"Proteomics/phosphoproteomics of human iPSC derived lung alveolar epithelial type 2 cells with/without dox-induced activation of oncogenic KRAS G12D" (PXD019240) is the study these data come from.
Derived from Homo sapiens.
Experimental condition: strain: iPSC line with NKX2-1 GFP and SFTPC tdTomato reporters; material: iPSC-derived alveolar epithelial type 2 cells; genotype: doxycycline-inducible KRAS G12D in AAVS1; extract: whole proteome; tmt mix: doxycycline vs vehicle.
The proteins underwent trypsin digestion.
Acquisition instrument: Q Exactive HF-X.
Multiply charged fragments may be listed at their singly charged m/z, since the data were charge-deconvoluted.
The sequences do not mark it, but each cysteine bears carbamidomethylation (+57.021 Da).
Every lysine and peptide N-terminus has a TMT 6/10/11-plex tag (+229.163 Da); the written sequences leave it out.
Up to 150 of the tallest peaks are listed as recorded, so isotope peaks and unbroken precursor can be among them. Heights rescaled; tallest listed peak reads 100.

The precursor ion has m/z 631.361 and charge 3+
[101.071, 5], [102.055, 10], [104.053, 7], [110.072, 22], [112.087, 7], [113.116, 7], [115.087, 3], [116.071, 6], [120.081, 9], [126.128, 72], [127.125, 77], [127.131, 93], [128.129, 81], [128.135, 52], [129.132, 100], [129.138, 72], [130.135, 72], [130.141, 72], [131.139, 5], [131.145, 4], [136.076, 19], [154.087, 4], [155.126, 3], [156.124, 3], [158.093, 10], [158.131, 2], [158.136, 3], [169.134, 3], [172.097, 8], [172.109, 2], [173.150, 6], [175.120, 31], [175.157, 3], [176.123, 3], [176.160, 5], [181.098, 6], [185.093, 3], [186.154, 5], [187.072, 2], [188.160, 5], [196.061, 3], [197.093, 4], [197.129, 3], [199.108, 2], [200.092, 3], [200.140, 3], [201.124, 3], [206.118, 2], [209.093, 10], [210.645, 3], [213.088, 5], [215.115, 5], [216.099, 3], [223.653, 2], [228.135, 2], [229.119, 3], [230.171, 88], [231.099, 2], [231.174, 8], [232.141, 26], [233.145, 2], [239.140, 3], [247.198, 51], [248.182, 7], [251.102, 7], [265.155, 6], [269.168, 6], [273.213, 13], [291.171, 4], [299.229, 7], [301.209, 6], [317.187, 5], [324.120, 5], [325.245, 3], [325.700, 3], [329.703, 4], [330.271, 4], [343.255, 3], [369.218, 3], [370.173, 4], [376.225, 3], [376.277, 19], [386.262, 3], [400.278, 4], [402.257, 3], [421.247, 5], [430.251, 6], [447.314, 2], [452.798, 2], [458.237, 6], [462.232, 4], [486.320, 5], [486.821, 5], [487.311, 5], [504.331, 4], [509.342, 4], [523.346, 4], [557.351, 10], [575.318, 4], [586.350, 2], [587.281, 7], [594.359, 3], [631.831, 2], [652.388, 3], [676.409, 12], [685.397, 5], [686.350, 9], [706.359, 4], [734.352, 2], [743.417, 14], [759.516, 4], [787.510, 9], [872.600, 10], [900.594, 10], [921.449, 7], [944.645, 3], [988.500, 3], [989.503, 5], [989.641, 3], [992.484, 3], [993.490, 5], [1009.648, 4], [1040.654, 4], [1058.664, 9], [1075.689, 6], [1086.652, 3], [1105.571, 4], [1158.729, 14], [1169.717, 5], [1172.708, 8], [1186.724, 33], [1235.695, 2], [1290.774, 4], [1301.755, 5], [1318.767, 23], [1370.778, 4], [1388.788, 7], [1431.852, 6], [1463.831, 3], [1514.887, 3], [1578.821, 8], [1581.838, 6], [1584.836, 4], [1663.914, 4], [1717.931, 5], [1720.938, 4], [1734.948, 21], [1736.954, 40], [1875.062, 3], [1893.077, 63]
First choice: AEKIASQMITEGR 0.99
Mods: only the fixed ones | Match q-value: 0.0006 | Precursor neutral mass: 1891.061 Da | Order not shown by the fragments: none
Peaks accounted for:
101.071 imm. Q
102.055 imm. E
104.053 imm. M
112.087 imm. R-NH3
126.128 reporter ion
127.125 reporter ion
127.131 reporter ion
128.129 reporter ion
128.135 reporter ion
129.132 reporter ion
129.138 reporter ion
130.135 reporter ion
130.141 reporter ion
131.139 reporter ion
131.145 reporter ion
158.093 y1-NH3
175.120 y1
176.123 y1 iso1
181.098 y3++
215.115 y2-NH3
230.171 tag ion
231.174 tag ion iso1
232.141 y2
233.145 y2 iso1
273.213 a1
301.209 b1
402.257 a2
430.251 b2
462.232 y4
486.320 b5++
486.821 b5++ iso1
575.318 y5
706.359 y6
759.516 a3
787.510 b3
872.600 a4
900.594 b4
921.449 y8
992.484 y9
1040.654 b6-H2O
1058.664 b6
1105.571 y10
1158.729 a7
1186.724 b7